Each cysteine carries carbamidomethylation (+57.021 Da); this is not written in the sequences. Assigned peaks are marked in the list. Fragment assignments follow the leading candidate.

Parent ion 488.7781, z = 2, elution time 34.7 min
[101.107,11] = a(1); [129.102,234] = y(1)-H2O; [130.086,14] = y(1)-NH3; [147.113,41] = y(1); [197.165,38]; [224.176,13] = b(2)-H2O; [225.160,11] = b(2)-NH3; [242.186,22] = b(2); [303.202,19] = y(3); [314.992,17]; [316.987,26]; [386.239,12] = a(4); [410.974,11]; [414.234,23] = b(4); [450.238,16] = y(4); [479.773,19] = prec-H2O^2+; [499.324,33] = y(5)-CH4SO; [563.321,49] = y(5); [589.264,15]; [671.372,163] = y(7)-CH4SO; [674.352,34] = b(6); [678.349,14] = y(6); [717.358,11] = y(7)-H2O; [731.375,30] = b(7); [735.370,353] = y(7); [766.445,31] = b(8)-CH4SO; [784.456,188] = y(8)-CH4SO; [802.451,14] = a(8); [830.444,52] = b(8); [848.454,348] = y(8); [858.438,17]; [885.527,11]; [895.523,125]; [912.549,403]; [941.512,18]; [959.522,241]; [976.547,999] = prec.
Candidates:
1. KLGDIM[Oxidation]GVK (near certain)
Mods: oxidation on M6; Calculated monoisotopic mass: 975.5423 Da; Error: -0.7 ppm; Intensity explained: 75%; Bond coverage: 8 of 8; Protein: Pre-mRNA-splicing factor ATP-dependent RNA helicase PRP16 (DHX38, Q92620); Position in protein: 474-482; Stretches of unproven order: none

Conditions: The sample comes from Homo sapiens. Sample details: strain: Jurkat; material: cells; health: T-cell acute lymphoblastic leukemia; treatment: lysis with sodium deoxycholate; dose: 0.25% (w/v); extract: HLA class I immunoprecipitation (W6/32); fraction: pooled odd fractions. These peptides were analyzed without prior protease digestion. Instrument | Orbitrap Fusion Lumos.